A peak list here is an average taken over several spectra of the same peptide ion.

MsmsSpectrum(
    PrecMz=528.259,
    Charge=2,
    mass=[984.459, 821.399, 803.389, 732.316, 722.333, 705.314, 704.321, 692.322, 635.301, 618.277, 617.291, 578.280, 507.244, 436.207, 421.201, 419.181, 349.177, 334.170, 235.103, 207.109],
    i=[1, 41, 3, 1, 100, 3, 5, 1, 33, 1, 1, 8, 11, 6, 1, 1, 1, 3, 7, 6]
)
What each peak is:
| m/z | ion |
|---|---|
| 349.177 | y3 |
| 436.207 | y4 |
| 507.244 | y5 |
| 578.280 | y6 |
| 635.301 | y7 |
| 722.333 | y8 |
| 821.399 | y9 |
| 984.459 | y10 |
| 235.103 | b2 |
| 334.170 | b3 |
| 421.201 | b4 |
| 419.181 | y4-NH3 |
| 617.291 | y7-H2O |
| 618.277 | y7-NH3 |
| 704.321 | y8-H2O |
| 803.389 | y9-H2O |
| 207.109 | a2 |
| 705.314 | y8-H2O 13C |
Call: AYVSGAASSSR
Match confidence: high, 99%
Calculated monoisotopic mass: 1054.5043 Da | Explained intensity: 99% | Source protein: Endo-1,3;1,4-beta-D-glucanase (Q9ZT66) | Position in protein: 59-69 | Taxon: Zea mays | Stretches of unproven order: S9-R11

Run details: Taxonomy: Zea mays. The technique used to fragment the peptides was CID.